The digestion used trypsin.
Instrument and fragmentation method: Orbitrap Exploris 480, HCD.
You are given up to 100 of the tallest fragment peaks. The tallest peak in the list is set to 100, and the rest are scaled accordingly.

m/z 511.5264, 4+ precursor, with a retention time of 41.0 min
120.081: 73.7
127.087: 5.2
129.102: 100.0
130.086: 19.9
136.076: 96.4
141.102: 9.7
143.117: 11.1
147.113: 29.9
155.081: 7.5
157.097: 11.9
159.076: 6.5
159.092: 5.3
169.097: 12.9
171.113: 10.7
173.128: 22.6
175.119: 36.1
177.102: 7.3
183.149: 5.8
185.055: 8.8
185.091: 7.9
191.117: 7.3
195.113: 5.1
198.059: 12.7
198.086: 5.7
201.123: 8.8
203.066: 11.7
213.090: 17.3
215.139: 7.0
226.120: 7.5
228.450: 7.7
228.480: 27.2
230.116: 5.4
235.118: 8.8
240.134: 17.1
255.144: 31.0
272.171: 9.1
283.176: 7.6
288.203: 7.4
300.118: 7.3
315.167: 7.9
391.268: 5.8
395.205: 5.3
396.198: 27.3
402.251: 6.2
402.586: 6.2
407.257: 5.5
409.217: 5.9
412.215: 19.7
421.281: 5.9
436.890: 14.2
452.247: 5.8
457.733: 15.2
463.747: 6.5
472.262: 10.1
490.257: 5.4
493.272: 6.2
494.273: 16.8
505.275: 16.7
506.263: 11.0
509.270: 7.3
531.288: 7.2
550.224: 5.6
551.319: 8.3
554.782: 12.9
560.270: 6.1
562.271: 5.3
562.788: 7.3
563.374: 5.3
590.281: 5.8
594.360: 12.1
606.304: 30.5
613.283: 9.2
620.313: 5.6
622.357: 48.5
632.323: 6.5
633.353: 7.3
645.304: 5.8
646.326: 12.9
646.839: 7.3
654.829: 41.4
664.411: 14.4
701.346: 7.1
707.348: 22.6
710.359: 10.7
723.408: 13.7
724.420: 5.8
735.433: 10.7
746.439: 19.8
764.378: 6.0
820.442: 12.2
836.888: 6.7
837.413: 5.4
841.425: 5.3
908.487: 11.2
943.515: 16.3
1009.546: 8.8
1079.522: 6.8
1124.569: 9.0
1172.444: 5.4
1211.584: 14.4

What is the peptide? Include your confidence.
KDAPPLLPSDTGQGYRTVK
Match probability: 0.99

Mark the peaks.
y1-H2O 129.10 | y1-NH3 130.09 | imm(Y) 136.08 | y1 147.11 | b2-H2O 226.12 | b5(2+) 255.14 | internal PSD 300.12 | b3 315.17 | b4 412.22 | internal PPLL 421.28 | y12(3+) 436.89 | y9(2+) 505.28 | b5 509.27 | y10(2+) 562.79 | a6 594.36 | y11(2+) 606.30 | b6 622.36 | y12-NH3(2+) 646.33 | y12(2+) 654.83 | y6 723.41 | b7 735.43 | y8 908.49 | y9 1009.55 | y10 1124.57 | y11 1211.58

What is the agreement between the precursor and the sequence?
Expected m/z 511.5272; deviation -1.5 ppm.

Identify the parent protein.
DNA methyltransferase 1-associated protein 1 (DMAP1, Q9NPF5), residues 66 to 84.